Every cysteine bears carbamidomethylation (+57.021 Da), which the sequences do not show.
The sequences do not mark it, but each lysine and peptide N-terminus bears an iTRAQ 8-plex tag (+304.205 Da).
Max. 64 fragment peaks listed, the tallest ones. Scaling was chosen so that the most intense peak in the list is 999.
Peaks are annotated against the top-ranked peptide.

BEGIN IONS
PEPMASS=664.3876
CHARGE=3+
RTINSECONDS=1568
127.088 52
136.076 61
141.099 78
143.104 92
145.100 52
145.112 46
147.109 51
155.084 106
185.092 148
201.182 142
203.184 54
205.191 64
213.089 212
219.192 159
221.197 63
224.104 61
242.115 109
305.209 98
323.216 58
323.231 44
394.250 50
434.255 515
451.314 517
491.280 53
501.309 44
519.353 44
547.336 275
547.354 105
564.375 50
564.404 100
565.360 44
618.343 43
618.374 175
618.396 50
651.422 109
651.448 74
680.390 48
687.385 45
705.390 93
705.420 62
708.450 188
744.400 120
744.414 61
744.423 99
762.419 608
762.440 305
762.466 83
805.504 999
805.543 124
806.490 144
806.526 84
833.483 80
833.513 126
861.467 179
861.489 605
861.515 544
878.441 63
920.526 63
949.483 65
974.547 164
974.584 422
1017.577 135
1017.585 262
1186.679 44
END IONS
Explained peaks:
ion	m/z
internal-PGS-H2O	224.104
internal-PGS	242.115
intact tag	305.209
y5-H2O++	394.250
b1	434.255
y1	451.314
a2	519.353
b2	547.336
y2	564.404
b3	618.374
y3	651.422
b4-H2O	687.385
b4	705.420
y4	708.450
b5-H2O	744.423
b5	762.440
y5	805.504
b6	861.489
y6	920.526
b7	974.584
y7	1017.585
b9	1186.679
Call: EIASGVIPDPGSLK
ID confidence: confident, 99%
Not ruled out: n/a
Error: -7.5 ppm
Explained intensity: 52%
Cleavages seen: 13 of 13
Species: Arachis hypogaea

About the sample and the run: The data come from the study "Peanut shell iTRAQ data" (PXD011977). Source species: Arachis hypogaea. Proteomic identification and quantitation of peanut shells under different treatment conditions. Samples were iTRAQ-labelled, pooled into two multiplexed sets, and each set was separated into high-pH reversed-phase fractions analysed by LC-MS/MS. Cleavage enzyme: trypsin. Instrument used: TripleTOF 5600.